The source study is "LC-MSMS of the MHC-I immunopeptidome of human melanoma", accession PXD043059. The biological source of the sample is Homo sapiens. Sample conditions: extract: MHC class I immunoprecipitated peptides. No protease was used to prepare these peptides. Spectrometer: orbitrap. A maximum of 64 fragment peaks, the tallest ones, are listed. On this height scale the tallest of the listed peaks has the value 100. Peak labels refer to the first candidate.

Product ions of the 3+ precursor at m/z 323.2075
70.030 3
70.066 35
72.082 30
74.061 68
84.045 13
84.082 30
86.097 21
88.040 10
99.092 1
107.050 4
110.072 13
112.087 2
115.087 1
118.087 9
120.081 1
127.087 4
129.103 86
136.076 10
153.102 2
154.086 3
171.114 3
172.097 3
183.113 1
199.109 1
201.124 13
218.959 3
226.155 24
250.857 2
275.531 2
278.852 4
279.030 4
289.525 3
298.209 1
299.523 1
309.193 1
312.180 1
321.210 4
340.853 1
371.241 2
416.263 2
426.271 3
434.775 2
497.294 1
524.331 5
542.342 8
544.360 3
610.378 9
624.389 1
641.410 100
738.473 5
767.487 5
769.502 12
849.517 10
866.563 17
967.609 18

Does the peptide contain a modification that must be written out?
No reportable modification.

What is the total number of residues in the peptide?
Its length is 9 residues.

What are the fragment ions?
y6 = 641.410, a1 = 74.061, imm P = 70.066, imm K-NH3 = 84.082, imm V = 72.082, PK internal = 226.155, p = 967.609, y8 = 866.563, y7 = 769.502, y1 = 118.087, PKRAA internal = 524.331, y6^2 = 321.210, a2 = 171.114, y5 = 544.360, y8^3 = 289.525, imm R-NH3 = 112.087, y4 = 416.263, y6-NH3 = 624.389, b2 = 199.109, b3-H2O = 309.193

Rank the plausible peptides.
  TPKPKRAAV [very high, 99%]